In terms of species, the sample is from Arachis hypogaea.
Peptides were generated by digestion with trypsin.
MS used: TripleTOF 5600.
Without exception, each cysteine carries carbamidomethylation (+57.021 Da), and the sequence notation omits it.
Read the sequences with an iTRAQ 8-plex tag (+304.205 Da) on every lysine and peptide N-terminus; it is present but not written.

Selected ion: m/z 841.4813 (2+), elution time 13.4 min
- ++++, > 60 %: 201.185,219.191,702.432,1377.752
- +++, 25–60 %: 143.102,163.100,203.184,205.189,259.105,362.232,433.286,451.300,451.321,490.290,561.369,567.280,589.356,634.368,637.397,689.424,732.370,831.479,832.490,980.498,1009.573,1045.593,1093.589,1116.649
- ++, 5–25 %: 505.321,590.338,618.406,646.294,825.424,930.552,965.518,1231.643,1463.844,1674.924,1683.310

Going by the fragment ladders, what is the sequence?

Precursor m/z 841.4813, charge 2+, neutral mass 1680.948 Da.

Reading from the N-terminal end, the b series starts at a proton (1.007):
b1 362.232: +361.225 = G with the terminal +304.21
b2 490.290: +128.058 = Q
b3 589.356: +99.066 = V
b4 702.432: +113.076 = L/I
b5 831.479: +129.047 = E
b6 930.552: +99.073 = V
b7 1045.593: +115.041 = D
b9 1231.643: +186.050 = a mass that would fit A + D, or E + G
Delta mass, final b ion to full peptide (MH+ minus water): 432.30 = K(+304.21)

These singly charged ions give only part of the sequence: GQVLEVD[gap 186.050]K. Each L may be isoleucine.

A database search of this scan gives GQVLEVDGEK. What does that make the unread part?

- GE: calculated 186.064, observed 186.050
Total: 1680.951 Da calculated, 1680.948 Da from the precursor.

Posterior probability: 0.99
Annotation:
y1 451.321
y6 980.498
y7 1093.589
b1 362.232
b2 490.290
b3 589.356
b4 702.432
b5 831.479
b6 930.552
b7 1045.593
b9 1231.643
a3 561.369
p-H2O^2 832.490